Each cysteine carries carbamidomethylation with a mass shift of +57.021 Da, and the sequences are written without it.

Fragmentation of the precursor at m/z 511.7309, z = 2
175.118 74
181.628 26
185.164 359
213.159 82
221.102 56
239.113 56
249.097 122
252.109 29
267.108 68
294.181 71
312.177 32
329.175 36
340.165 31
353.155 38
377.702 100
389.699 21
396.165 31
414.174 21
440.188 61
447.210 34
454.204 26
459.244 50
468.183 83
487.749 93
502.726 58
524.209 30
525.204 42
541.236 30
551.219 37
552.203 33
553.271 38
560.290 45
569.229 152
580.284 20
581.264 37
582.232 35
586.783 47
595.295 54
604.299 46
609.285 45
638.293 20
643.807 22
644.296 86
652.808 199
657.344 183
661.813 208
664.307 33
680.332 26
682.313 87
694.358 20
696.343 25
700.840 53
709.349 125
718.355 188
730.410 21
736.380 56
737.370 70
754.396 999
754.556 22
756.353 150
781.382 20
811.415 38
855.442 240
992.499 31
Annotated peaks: 294.18 y2; 609.29 y5; 756.35 y6; 447.21 y7++; 267.11 b2; 414.17 b3; 249.10 b2-H2O; 396.17 b3-H2O; 582.23 b5-H2O; 239.11 a2; 502.73 precursor-H2O++
Best match: EHFADEFK - leaning
Measured neutral mass: 1021.447 Da

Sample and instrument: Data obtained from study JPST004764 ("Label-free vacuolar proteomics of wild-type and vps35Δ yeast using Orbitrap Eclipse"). The sample was obtained from Saccharomyces cerevisiae. Experimental condition: strain: BY4741; material: isolated vacuoles; genotype: wild type; time: stationary phase. Digestion of the proteins employed trypsin. MS2 spectra: HCD, acquired on Orbitrap Eclipse.